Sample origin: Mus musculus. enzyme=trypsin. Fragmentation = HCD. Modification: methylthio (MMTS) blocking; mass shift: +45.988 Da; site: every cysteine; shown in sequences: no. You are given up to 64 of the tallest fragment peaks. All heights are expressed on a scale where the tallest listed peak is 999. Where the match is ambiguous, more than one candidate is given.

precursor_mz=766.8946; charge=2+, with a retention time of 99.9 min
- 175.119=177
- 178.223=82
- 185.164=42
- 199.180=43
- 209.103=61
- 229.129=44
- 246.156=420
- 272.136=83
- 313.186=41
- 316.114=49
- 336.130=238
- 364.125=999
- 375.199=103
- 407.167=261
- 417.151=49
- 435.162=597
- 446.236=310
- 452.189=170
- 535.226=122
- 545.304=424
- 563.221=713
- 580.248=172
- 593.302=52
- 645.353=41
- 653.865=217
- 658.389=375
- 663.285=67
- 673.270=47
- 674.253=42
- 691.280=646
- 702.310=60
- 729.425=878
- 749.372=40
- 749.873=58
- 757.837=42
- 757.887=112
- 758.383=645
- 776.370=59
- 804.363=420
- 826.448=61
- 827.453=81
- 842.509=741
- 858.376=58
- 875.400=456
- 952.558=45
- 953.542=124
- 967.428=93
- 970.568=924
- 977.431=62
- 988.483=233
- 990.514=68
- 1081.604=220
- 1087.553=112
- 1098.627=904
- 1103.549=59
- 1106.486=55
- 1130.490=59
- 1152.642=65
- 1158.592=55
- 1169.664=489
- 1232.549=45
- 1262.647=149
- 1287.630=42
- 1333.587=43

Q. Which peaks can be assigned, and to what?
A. y1+ 175.119, int HA 209.103, y2-NH3+ 229.129, y2+ 246.156, int QLA 313.186, a3+ 336.130, b3+ 364.125, y3+ 375.199, a4+ 407.167, b4-H2O+ 417.151, b4+ 435.162, y4+ 446.236, int DHAQ 452.189, a5+ 535.226, y5+ 545.304, b5+ 563.221, y12-NH3++ 645.353, y12++ 653.865, y6+ 658.389, a6+ 663.285, b6-H2O+ 673.270, b6-NH3+ 674.253, b6+ 691.280, y7+ 729.425, precursor-H2O++ 757.887, precursor-NH3++ 758.383, a7+ 776.370, b7+ 804.363, y8+ 842.509, b8-NH3+ 858.376, b8+ 875.400, y9-H2O+ 952.558, y9-NH3+ 953.542, y9+ 970.568, b9+ 988.483, y10-NH3+ 1081.604, b10+ 1087.553, y10+ 1098.627, y11-NH3+ 1152.642, b11+ 1158.592, y11+ 1169.664, b12+ 1287.630

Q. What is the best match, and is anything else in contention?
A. [-17.0265]-QDHAQQLAIVAEAR, probability 0.99

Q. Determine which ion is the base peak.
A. m/z 364.125 is due to b3+, that is, the first 3 residues (QDH), charge 1+.

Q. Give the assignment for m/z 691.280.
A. The ion at m/z 691.280 is b6+, corresponding to the first 6 residues (QDHAQQ), charge 1+.

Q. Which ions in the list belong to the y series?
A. y1, y2, y3, y4, y5, y6, y7, y8, y9, y10, y11 and y12.